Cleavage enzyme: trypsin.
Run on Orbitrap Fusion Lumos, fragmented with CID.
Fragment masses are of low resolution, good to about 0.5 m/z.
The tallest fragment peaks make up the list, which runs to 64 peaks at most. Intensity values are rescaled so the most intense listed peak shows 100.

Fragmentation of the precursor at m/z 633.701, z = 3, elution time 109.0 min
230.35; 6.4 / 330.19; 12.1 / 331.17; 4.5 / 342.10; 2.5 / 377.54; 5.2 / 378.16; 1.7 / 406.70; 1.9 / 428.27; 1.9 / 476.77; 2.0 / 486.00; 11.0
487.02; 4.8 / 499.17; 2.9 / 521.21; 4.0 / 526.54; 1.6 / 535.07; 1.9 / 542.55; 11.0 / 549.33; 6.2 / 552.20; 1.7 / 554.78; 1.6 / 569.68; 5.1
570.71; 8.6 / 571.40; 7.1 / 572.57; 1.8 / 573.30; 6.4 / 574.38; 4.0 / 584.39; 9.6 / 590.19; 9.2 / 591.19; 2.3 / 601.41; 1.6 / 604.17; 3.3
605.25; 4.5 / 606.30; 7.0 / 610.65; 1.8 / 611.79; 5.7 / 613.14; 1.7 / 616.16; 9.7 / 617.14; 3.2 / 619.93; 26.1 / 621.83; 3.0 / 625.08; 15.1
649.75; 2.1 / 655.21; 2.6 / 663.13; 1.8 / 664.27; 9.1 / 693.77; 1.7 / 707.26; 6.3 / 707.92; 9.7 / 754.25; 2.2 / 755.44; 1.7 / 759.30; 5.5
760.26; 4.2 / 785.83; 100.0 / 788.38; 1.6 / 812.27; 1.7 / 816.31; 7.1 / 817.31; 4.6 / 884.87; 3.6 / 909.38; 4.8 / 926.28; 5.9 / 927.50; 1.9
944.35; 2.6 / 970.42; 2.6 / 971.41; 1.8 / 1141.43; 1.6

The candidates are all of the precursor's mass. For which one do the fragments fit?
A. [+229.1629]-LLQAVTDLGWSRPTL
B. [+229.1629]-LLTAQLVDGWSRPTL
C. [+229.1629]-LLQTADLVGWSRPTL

Option: A; peptide: [+229.1629]-LLQAVTDLGWSRPTL.

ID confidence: secure, 99%
Identified fragments:
330.19 y3
486.00 b7++ or y4
542.55 b8++
570.71 b9++
584.39 b3
664.27 b10++
707.26 b11++
754.25 b5
759.30 y6
785.83 b12++
816.31 y7
817.31 y7 iso1
970.42 b7
971.41 b7 iso1